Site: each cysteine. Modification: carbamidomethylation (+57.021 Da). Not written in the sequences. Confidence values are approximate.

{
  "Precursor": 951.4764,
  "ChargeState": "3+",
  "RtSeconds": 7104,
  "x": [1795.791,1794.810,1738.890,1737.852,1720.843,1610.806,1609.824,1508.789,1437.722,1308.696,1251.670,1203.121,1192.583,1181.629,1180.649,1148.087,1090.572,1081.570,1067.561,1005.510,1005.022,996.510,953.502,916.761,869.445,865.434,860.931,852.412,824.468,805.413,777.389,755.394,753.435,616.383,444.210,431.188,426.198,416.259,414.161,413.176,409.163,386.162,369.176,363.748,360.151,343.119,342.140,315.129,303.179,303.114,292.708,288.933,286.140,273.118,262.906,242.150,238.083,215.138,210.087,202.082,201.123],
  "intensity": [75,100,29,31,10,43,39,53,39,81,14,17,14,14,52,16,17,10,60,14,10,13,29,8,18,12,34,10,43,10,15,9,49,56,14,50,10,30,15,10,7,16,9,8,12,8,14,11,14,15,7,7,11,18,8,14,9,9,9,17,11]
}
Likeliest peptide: ASSNAQDGISAIQTAEGALNEAHSILQR, almost certain, 99%
Theoretical neutral mass: 2851.4060 Da; Explained intensity: 68%; Bond coverage: 17 of 27; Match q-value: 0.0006; Neutral mass: 2851.407 Da; Stretches of unproven order: A1-N4, Q6-I9, S10-I12, S24-I25, Q27-R28
Peak assignments: [(201.123, "internal IS"), (202.082, "internal SN"), (242.150, "internal IQ"), (273.118, "internal SNA"), (286.140, "internal DGI"), (303.179, "y2"), (315.129, "internal AQD"), (342.140, "b4-H2O"), (343.119, "b4-NH3"), (360.151, "b4"), (413.176, "b5-H2O"), (414.161, "b5-NH3"), (416.259, "y3"), (431.188, "b5"), (616.383, "y5"), (753.435, "y6"), (805.413, "y15(2+)"), (824.468, "y7"), (860.931, "y16-NH3(2+)"), (869.445, "y16(2+)"), (953.502, "y8"), (996.510, "y19-NH3(2+)"), (1005.022, "y19(2+)"), (1005.510, "y19(2+)+i"), (1067.561, "y9"), (1081.570, "y21-NH3(2+)"), (1180.649, "y10"), (1203.121, "y23-NH3(2+)"), (1251.670, "y11"), (1308.696, "y12"), (1437.722, "y13"), (1508.789, "y14"), (1609.824, "y15"), (1610.806, "y15+i"), (1720.843, "y16-NH3"), (1737.852, "y16")]

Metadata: Experimental condition: organism: human gut metagenome; material: feces. Enzyme: trypsin. Instrument of acquisition: Q Exactive HF.